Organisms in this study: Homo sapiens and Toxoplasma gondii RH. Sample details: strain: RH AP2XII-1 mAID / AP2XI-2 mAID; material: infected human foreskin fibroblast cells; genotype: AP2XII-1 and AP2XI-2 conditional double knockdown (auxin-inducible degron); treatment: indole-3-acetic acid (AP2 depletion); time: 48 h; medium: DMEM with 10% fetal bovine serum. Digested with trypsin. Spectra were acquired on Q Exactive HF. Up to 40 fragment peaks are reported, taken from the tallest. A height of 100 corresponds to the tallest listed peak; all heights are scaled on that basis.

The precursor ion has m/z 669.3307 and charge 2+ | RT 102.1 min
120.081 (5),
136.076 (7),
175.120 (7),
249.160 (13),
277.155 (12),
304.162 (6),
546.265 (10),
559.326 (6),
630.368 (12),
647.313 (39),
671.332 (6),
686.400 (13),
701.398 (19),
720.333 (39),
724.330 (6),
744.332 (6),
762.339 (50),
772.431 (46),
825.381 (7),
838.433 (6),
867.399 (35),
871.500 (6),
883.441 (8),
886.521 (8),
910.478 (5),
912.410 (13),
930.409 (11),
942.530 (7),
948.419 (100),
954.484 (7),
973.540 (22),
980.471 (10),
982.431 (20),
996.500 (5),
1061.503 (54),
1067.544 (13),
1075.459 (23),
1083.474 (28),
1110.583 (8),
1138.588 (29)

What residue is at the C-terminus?
Arginine, R.

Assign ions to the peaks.
y1 175.12, y2 304.16, y5 546.27, y6 647.31, y7 762.34, y8 948.42, y9 1061.50, b2 277.16, y7-H2O 744.33, y8-H2O 930.41, a2 249.16, Imm-Y 136.08

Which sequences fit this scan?
LYIWDTGGQER
Certainty: very strong
Alternatives: none close

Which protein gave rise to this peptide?
GTP-binding protein, putative (BN1205_040720, A0A0F7UNX5, Toxoplasma gondii), residues 90 to 100; the same sequence is also encoded elsewhere (other genes: 1).